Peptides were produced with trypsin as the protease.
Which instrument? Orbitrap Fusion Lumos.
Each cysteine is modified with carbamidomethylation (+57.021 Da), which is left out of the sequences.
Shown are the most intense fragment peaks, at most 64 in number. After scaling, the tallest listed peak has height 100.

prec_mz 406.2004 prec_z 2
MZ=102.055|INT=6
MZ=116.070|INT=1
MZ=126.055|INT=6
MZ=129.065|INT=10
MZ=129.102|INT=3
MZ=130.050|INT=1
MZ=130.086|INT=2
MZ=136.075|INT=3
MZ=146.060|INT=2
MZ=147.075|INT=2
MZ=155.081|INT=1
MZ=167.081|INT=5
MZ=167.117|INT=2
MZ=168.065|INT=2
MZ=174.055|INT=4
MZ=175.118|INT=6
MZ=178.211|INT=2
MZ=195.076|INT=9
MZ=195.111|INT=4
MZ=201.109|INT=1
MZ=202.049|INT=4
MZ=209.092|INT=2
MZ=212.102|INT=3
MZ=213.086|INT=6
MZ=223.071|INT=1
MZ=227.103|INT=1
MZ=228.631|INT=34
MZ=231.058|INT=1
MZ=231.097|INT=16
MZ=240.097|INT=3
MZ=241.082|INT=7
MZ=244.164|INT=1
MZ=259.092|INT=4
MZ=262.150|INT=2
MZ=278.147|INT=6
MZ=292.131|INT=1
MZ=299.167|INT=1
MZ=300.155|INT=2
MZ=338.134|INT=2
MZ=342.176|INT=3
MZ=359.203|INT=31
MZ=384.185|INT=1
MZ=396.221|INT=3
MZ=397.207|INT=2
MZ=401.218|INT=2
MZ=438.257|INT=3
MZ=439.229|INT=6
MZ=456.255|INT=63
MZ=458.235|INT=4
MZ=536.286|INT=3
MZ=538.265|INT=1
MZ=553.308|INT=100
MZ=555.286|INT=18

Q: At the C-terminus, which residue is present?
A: Arginine [R].

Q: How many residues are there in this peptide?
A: The peptide has 7 residues.

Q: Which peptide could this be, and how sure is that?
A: EEPPPSR
Match confidence: very high
Alternatives: none in contention

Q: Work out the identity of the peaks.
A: 175.12 [y1]; 262.15 [y2]; 359.20 [y3]; 456.26 [y4]; 228.63 [y4++]; 553.31 [y5]; 259.09 [b2]; 342.18 [y3-NH3]; 439.23 [y4-NH3]; 536.29 [y5-NH3]; 241.08 [b2-H2O]; 338.13 [b3-H2O]; 102.06 [a1]; 231.10 [a2]; 167.12 [internal-PP-CO]; 195.11 [internal-PP]; 209.09 [internal-EP-H2O]; 227.10 [internal-EP]

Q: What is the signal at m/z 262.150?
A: m/z 262.150 corresponds to y2, i.e. the last 2 residues (SR), charge 1+.

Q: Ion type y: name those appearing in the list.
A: y1, y2, y3, y4 and y5.

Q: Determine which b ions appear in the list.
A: b2.

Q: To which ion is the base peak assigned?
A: m/z 553.308 is assigned as y5, that is, the last 5 residues (PPPSR), charge 1+.